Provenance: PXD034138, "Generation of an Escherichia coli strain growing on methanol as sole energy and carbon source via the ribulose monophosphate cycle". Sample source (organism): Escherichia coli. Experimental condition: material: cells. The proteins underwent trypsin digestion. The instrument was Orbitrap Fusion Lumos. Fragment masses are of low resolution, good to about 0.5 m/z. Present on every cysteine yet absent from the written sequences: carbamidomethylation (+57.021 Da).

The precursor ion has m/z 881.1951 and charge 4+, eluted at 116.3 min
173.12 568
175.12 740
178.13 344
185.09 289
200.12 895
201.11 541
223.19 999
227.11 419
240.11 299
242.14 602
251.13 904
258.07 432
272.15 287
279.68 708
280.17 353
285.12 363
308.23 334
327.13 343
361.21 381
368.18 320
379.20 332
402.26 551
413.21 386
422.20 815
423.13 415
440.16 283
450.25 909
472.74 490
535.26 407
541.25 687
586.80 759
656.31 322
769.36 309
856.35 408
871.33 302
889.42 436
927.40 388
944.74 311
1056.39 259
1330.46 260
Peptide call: AAGLHLQESIAEQGALRDASESDVEASLDRLNR
ID confidence: 90%
Mods: none | Molecular formula: C145H241N47O55 | Monoisotopic mass: 3520.7506 Da | Error: +0.2 ppm | Explained intensity: 31% | Cleavages seen: 6 of 32 | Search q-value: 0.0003 | Order not shown by the fragments: A1-G3, L4-H5, L6-E25, A26-D29, L31-N32
Fragment ions: 175.12 y1, 200.12 b3, 272.15 y2-NH3, 279.68 y4(2+), 402.26 y3, 450.25 b5, 472.74 y8(2+), 889.42 y16(2+) or b9-H2O, 944.74 y8 or y26(3+), 1056.39 y9-NH3, 1330.46 b13-H2O